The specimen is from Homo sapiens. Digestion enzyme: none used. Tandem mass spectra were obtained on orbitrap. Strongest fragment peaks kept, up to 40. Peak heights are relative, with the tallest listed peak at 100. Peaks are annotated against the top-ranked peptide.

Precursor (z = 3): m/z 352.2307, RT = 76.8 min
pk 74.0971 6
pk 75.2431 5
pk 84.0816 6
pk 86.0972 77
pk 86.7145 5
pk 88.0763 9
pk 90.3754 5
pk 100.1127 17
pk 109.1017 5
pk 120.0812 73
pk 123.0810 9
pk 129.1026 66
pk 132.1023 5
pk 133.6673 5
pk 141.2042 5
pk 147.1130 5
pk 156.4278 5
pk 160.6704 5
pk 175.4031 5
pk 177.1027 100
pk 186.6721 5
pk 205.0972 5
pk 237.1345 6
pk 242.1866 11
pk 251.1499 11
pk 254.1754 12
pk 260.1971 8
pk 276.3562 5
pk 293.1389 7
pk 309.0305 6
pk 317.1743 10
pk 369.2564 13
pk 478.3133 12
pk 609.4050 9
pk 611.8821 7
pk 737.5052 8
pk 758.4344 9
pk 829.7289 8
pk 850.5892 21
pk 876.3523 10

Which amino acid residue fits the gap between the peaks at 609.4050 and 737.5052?
The difference is 128.1002, which corresponds to lysine (K), residue mass 128.0950.

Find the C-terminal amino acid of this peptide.
Leucine or isoleucine, L/I.

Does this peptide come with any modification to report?
No.

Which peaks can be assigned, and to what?
y1 +L 132.1023
y2 +K 260.1971
y5 +VHL 609.4050
y6 +K 737.5052
y6++ 369.2564
y7 +I 850.5892
b2 +GF 205.0972
y2-H2O 242.1866
a2 177.1027
VH internal 237.1345
HL internal 251.1499
IKVH internal 478.3133
K-NH3 immonium 84.0816
L/I immonium 86.0972
F immonium 120.0812

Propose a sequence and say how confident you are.
GFIKVHLKL
Conf.: 99%